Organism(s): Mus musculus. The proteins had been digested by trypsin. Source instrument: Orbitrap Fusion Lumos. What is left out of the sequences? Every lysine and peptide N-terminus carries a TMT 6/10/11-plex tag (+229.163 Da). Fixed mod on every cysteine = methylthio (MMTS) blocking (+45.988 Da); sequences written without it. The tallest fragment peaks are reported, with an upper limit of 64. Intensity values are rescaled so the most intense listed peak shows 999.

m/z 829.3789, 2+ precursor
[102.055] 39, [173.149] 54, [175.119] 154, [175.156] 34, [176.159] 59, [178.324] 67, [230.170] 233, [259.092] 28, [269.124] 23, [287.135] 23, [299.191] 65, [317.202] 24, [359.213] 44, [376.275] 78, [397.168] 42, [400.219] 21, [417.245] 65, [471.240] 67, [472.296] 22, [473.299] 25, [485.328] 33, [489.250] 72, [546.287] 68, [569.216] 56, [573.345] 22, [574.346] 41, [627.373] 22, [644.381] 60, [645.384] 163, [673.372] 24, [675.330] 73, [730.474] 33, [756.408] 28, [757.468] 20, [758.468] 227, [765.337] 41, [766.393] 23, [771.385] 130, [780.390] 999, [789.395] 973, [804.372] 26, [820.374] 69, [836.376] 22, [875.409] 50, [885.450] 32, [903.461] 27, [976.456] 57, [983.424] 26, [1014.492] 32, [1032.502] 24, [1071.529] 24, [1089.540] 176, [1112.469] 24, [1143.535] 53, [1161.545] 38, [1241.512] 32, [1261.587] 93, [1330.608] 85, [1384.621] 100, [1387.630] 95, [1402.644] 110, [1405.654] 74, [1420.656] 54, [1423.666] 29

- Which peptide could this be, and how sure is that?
  1. S[Phospho]GDLTAEEELER - 0.99

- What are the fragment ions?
  - imm(E), 102.06
- y1, 175.12
- tag ion, 230.17
- internal EE, 259.09
- y2-NH3, 287.14
- b1, 397.17
- y3-NH3, 400.22
- y3, 417.25
- b3-H3PO4, 471.24
- y4, 546.29
- b3, 569.22
- y5, 675.33
- b6-H3PO4, 756.41
- b5-H2O, 765.34
- parent-H3PO4 2+, 780.39
- y6, 804.37
- parent-H2O 2+, 820.37
- b6-H2O, 836.38
- y7, 875.41
- b7-H3PO4, 885.45
- y8, 976.46
- b7, 983.42
- b8-H3PO4, 1014.49
- y9-H2O, 1071.53
- y9, 1089.54
- b8, 1112.47
- b9-H3PO4, 1143.54
- b9, 1241.51
- y11, 1261.59

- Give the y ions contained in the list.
  y1, y3, y4, y5, y6, y7, y8, y9 and y11.